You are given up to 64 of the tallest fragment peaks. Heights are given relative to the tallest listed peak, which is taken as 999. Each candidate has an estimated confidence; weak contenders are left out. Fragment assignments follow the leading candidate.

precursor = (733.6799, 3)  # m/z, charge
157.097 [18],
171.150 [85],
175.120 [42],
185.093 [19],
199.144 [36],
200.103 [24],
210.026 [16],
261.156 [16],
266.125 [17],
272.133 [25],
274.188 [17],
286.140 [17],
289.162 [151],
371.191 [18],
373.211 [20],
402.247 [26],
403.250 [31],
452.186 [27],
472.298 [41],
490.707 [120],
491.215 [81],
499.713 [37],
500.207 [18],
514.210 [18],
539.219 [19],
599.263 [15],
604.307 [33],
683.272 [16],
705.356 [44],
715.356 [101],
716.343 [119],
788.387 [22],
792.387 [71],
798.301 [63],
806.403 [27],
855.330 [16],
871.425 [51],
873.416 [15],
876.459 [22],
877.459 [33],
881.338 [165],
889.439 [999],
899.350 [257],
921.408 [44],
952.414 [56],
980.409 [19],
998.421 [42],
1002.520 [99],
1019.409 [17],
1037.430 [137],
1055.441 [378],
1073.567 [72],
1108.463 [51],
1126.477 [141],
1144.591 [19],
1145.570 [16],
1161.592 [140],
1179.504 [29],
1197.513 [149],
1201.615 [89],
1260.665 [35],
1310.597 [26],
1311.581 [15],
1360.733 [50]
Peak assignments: 157.097 [VG internal], 175.120 [y1], 185.093 [PS internal], 200.103 [GAA internal], 266.125 [b2], 272.133 [y2-NH3], 286.140 [PST internal], 289.162 [y2], 452.186 [b4], 490.707 [b10-H2O(2+)], 491.215 [y4], 499.713 [b10(2+)], 539.219 [b5], 599.263 [b13(2+)], 604.307 [y5], 683.272 [b7], 705.356 [y6], 792.387 [y7], 798.301 [b8], 871.425 [y8-H2O], 881.338 [b9-H2O], 889.439 [y8], 899.350 [b9], 980.409 [b10-H2O], 998.421 [b10], 1002.520 [y9], 1037.430 [b11-H2O], 1055.441 [b11], 1073.567 [y10], 1108.463 [b12-H2O], 1126.477 [b12], 1144.591 [y11], 1179.504 [b13-H2O], 1197.513 [b13], 1201.615 [y12], 1310.597 [b14]
Best match: HQDASGSDTVGAALPSTLSDNR
Confidence in the match: 99%
Mods: none | Calculated monoisotopic mass: 2198.0200 Da | Share of listed intensity explained: 77% | Bonds covered: 17 of 21 | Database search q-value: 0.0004 | Source protein: Septin-type G domain-containing protein (SMACR_00919, A0A8S8ZRU6) | Protein positions: 32-53 | Organism: Sordaria macrospora | Residues whose order the peaks leave open: H1-Q2, D3-A4, G6-S7, S19-D20

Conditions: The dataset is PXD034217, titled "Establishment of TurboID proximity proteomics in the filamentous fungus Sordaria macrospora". The sample is from Sordaria macrospora. The sample: material: mycelium; medium: Sordaria Westergaard's medium with 50 nM biotin and 40 mg/L arginine; time: 4 days growth; treatment: biotin boost 10 µM, 30 min; extract: biotin affinity purification (Strep-Tactin). The protease here was trypsin. The peptides were measured on Q Exactive HF. Where isotope peaks gave a fragment's charge, it was converted to its singly charged m/z.